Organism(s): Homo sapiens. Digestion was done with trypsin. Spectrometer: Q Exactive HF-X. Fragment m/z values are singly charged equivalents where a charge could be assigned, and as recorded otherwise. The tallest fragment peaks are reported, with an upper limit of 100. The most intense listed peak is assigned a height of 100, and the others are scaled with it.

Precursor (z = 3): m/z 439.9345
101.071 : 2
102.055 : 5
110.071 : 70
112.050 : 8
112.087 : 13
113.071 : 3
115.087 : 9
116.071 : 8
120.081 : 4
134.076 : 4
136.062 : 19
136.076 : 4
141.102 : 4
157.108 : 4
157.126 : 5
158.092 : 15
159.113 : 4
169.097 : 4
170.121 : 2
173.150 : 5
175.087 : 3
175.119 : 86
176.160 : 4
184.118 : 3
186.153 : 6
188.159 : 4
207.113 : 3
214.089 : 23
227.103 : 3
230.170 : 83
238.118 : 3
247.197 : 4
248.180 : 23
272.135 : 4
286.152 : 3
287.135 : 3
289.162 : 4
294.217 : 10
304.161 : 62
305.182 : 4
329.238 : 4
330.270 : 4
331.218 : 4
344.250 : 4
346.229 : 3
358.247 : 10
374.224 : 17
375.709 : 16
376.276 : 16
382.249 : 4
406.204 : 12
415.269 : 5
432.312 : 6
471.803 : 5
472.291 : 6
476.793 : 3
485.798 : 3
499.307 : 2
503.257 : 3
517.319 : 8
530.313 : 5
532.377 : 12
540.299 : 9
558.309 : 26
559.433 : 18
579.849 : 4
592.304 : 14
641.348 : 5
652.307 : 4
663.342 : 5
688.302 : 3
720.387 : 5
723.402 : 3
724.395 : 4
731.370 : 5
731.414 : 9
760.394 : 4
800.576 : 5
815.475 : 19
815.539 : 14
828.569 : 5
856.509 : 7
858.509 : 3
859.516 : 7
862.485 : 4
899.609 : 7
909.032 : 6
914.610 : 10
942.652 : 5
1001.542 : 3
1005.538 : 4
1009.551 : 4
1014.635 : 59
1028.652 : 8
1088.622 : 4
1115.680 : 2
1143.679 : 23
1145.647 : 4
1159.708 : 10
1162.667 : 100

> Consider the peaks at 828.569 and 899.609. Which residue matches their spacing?
The spacing comes out at 71.040. That corresponds to alanine (A), residue mass 71.037.

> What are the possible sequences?
[+229.1629]-K[+229.1629]QLADER
Certainty: 95%

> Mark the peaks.
- 175.119: y1
- 230.170: tag ion
- 304.161: y2
- 1014.635: b5
- 1143.679: b6
- 559.433: a1
- 158.092: y1-17
- 112.087: immonium R-17
- 358.247: b2^2
- 294.217: b1^2
- 899.609: b4
- 102.055: immonium E
- 828.569: b3
- 800.576: a3
- 731.370: y6
- 157.108: y1-18
- 287.135: y2-17
- 286.152: y2-18
- 101.071: immonium Q
- 1115.680: a6
- 499.307: b5-17^2

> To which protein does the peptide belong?
Nuclear mitotic apparatus protein 1 (NUMA1, Q14980), residues 221 to 227.

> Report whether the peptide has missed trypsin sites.
The number of missed sites is 1: after K1.

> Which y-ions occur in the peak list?
y1, y2 and y6.

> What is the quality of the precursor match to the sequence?
The m/z should be 439.9345 in theory, so the error is -0.1 ppm.